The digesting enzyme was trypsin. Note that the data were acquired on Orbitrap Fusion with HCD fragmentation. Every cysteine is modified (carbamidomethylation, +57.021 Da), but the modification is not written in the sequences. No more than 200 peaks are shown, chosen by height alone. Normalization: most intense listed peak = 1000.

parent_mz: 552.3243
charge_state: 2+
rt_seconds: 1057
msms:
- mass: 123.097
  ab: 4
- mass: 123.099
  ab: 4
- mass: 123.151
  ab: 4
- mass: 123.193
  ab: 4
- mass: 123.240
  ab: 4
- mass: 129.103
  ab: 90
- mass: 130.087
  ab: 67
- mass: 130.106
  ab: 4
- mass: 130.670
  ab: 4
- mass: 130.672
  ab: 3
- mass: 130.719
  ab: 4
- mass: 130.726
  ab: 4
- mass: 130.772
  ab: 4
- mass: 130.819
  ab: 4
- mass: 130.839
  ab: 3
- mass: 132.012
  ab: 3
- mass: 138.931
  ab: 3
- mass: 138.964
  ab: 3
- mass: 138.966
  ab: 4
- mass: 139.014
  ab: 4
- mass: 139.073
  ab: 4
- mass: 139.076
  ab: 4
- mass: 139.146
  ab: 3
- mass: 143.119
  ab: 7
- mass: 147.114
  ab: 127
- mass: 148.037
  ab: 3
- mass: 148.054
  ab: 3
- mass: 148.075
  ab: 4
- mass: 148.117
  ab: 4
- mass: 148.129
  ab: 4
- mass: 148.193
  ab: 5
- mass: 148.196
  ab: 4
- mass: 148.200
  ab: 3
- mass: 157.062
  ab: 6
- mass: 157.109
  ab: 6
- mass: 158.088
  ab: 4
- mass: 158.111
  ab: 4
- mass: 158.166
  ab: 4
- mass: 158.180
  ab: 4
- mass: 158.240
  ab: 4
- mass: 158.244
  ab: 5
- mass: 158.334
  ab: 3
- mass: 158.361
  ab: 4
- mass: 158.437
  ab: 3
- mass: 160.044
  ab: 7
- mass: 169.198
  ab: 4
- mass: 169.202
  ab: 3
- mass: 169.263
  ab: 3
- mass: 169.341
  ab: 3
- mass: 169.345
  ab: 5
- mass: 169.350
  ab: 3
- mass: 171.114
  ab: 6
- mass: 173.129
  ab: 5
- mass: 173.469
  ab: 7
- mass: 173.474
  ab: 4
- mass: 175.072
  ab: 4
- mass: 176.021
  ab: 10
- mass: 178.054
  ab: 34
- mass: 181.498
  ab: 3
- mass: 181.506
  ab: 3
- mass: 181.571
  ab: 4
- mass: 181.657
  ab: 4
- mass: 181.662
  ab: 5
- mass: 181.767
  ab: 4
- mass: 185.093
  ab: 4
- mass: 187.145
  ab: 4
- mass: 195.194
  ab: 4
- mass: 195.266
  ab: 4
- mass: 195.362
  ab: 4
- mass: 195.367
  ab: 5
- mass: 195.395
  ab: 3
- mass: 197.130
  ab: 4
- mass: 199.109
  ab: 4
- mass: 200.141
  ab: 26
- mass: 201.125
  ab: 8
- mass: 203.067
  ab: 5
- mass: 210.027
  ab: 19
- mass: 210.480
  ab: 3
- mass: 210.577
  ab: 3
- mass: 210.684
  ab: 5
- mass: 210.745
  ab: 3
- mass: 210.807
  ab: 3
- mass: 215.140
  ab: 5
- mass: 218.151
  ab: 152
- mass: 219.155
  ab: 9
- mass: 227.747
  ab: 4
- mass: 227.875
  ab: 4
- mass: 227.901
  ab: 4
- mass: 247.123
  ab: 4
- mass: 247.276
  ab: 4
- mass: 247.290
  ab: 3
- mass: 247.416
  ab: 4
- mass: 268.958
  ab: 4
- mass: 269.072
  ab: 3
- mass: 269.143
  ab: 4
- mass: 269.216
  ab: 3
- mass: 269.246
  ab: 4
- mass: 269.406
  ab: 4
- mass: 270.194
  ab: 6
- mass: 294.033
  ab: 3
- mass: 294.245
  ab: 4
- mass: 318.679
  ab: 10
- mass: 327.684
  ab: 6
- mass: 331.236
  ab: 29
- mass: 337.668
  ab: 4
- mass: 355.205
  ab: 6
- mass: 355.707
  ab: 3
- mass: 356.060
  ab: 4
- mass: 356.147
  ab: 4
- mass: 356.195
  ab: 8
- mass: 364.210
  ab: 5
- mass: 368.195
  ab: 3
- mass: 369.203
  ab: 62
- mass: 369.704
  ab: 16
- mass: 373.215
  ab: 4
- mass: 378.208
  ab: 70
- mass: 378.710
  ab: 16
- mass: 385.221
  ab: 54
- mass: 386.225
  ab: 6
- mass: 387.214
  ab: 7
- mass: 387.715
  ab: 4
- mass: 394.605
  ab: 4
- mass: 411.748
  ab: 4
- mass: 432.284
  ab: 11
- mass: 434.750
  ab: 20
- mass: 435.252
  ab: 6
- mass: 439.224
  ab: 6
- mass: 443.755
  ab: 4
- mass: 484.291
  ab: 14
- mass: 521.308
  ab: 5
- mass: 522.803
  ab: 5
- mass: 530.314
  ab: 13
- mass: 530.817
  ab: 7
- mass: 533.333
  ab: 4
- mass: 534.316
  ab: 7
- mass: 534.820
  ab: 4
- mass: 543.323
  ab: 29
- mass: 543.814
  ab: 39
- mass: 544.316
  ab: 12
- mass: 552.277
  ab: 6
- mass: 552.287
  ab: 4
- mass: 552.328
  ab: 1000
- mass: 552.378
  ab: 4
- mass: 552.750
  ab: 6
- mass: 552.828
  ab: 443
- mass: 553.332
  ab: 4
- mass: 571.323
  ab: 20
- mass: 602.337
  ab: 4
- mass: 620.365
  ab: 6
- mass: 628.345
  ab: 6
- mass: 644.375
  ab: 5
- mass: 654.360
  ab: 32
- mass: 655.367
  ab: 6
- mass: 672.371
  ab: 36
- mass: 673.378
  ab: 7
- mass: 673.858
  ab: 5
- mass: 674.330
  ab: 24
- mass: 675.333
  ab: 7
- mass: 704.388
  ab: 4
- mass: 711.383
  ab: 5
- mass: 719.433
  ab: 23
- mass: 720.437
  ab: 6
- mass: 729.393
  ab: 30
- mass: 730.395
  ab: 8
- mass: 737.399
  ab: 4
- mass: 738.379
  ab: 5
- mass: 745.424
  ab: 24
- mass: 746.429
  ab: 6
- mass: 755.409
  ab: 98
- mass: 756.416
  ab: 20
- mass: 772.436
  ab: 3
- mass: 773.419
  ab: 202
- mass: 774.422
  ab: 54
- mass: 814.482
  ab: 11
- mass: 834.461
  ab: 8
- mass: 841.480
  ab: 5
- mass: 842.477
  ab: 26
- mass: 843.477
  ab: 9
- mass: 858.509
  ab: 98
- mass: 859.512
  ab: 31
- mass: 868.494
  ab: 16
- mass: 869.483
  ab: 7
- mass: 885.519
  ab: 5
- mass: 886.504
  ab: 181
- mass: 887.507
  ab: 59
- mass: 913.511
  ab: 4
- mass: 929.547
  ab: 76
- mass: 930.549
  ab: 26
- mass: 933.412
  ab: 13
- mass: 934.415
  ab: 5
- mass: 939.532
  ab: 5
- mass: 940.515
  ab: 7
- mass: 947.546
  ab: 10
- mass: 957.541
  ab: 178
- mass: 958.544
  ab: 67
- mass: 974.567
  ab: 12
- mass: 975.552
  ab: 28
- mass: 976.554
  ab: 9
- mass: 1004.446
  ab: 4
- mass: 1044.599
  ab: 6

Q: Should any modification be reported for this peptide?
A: No modification to report.

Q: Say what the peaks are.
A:
- y1, 147.11
- y2, 218.15
- y3, 331.24
- y4, 432.28
- y5, 533.33
- y6, 620.37
- y7, 719.43
- y8, 834.46
- y9, 947.55
- b2, 270.19
- b3, 385.22
- b4, 484.29
- b5, 571.32
- b6, 672.37
- b7, 773.42
- b7^2, 387.21
- b8, 886.50
- b8^2, 443.76
- b9, 957.54
- y1-H2O, 129.10
- y1-NH3, 130.09
- y2-H2O, 200.14
- y2-NH3, 201.13
- b3-NH3, 368.20
- b6-H2O, 654.36
- b6-H2O^2, 327.68
- b7-H2O, 755.41
- b7-H2O^2, 378.21
- b8-H2O, 868.49
- b8-NH3, 869.48
- b8-H2O^2, 434.75
- b9-H2O, 939.53
- b9-NH3, 940.52
- a6, 644.38
- a7, 745.42
- a8, 858.51
- a9, 929.55
- p-H2O^2, 543.32
- p-NH3^2, 543.81
- p^2, 552.33
- internal TL-CO, 187.15
- internal TL-H2O, 197.13
- internal TL, 215.14
- y1-H2O iso1, 130.11
- y2 iso1, 219.16
- b7-H2O^2 iso1, 378.71
- b3 iso1, 386.23
- b7^2 iso1, 387.72
- b8-H2O^2 iso1, 435.25
- p-NH3^2 iso1, 544.32
- p^2 iso1, 552.83
- p^2 iso2, 553.33
- b6-H2O iso1, 655.37
- b6 iso1, 673.38
- y7 iso1, 720.44
- a7 iso1, 746.43
- b7-H2O iso1, 756.42
- b7 iso1, 774.42
- a8 iso1, 859.51
- b8 iso1, 887.51
- a9 iso1, 930.55
- b9 iso1, 958.54

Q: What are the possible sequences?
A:
* RLDVSTTLAK 99%

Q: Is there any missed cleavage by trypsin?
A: Total missed: 1 (after R1).